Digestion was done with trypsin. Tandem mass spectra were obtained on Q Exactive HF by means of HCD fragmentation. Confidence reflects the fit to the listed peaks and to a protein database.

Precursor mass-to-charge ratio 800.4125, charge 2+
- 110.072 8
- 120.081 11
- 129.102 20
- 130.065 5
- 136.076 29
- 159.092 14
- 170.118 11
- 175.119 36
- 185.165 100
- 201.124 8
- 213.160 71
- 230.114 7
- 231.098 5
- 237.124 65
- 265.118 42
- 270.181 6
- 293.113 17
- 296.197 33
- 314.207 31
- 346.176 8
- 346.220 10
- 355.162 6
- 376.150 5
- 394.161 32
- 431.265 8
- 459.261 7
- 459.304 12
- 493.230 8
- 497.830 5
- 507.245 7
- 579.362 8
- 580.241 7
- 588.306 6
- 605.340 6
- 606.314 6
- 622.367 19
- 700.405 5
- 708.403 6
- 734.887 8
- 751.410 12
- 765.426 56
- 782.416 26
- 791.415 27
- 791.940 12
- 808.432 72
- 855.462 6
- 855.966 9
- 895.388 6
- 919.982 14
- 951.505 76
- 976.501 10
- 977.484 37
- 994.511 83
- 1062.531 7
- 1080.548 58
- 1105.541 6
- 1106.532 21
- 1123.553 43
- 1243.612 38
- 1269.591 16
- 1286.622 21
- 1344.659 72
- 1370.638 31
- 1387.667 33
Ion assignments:
| m/z | ion |
|---|---|
| 136.076 | imm. Y |
| 159.092 | imm. W |
| 175.119 | y1 |
| 185.165 | a2 |
| 201.124 | int(VT) |
| 213.160 | b2 |
| 237.124 | int(TY-28) |
| 265.118 | int(TY) |
| 293.113 | int(YE) |
| 296.197 | b3-18 |
| 314.207 | b3 |
| 346.220 | y2 |
| 376.150 | int(TYE-18) |
| 394.161 | int(TYE) |
| 459.261 | b4-18 |
| 459.304 | y3 |
| 493.230 | int(VTYE) |
| 580.241 | int(TYEW) |
| 588.306 | b5-18 |
| 605.340 | y4-17 |
| 606.314 | b5 |
| 622.367 | y4 |
| 751.410 | y5 |
| 791.415 | precursor-18^2+ |
| 808.432 | y6 |
| 976.501 | y7-18 |
| 977.484 | y7-17 |
| 994.511 | y7 |
| 1105.541 | y8-18 |
| 1106.532 | y8-17 |
| 1123.553 | y8 |
| 1269.591 | y9-17 |
| 1286.622 | y9 |
| 1370.638 | y10-17 |
| 1387.667 | y10 |
ID: IVTYEWGEYLK[Carbamyl]R (prob. 90%)
Modified residues: carbamylation on K11; Calculated monoisotopic mass: 1598.8093 Da; Error: +0.7 ppm; Backbone bonds with an ion: 10 of 11; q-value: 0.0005; Observed mass: 1598.810 Da